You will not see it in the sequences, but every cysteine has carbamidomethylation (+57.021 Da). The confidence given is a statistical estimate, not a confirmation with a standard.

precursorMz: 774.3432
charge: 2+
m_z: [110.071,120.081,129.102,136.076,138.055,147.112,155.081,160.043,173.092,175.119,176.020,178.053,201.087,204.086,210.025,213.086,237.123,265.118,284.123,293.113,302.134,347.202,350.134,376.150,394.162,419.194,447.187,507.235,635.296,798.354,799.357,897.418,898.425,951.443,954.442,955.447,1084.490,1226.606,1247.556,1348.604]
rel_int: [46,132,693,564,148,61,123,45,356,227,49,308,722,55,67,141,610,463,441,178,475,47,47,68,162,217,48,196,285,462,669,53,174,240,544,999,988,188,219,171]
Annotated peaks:
y_1	175.12
y_3	347.20
y_4	507.24
y_5	635.30
y_6	798.35
y_7	897.42
y_8	954.44
b_2	201.09
b_3	302.13
b_3-H2O	284.12
b_4-H2O	447.19
a_2	173.09
int. YEG	350.13
int. ETY-H2O	376.15
int. ETY	394.16
imm Y	136.08
Best hit: AETYEGVYQCTAR (prob. 0.99)
Formula: C65H98N18O24S | Cleavages seen: 9 of 12 | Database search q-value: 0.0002 | Species: Homo sapiens

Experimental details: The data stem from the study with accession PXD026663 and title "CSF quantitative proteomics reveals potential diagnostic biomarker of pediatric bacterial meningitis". The sample under study is from Homo sapiens. CSF 50 ul, RapigestSF denaturation, DTT reduction, IAM alkylation, overnight trypsin digestion, desalting; nanoLC (EASY-nLC 1000) Q Exactive Plus, 120 min gradient, DDA HCD. The sample was digested using trypsin. Multiply charged fragments may be listed at their singly charged m/z, since the data were charge-deconvoluted.